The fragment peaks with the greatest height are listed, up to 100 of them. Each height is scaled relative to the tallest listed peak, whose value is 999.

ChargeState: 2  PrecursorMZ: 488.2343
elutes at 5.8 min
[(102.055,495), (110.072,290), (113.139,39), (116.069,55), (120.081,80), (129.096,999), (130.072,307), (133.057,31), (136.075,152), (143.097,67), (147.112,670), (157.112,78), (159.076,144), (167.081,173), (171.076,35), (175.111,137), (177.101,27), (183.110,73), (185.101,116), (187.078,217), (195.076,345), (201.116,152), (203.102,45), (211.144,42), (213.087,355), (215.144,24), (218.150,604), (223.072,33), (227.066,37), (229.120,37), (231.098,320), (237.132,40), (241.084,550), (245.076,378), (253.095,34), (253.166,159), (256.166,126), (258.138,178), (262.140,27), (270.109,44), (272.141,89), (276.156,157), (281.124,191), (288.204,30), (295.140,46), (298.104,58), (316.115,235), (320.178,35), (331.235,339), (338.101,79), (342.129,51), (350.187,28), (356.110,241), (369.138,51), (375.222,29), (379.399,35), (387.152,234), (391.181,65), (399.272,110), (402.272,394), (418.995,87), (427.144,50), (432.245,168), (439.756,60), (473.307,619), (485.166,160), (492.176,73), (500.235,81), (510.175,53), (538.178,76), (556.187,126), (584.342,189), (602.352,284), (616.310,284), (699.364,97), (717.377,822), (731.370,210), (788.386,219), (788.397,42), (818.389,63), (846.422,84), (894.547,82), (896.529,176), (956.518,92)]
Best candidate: EEDEAALAK
Conf.: 99%
Mods: none
Molecular formula: C40H66N10O18
Mass error: -1.6 ppm
Bond coverage: 8 of 8
Measured neutral mass: 974.454 Da
Marked peaks: {"y7": 717.377, "y1": 147.112, "y5": 473.307, "y2": 218.150, "b2-H2O": 241.084, "a1": 102.055, "y4": 402.272, "int ED": 245.076, "y3": 331.235, "a2": 231.098, "y6": 602.352, "b3-H2O": 356.110, "int DEA": 316.115, "int DEAA": 387.152, "y6-H2O": 584.342, "b5-H2O": 556.187, "int AAL": 256.166, "y7-H2O": 699.364, "y8": 846.422, "int DEA-H2O": 298.104, "int ED-H2O": 227.066, "y7-H2O²⁺": 350.187}

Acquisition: The digesting enzyme was trypsin.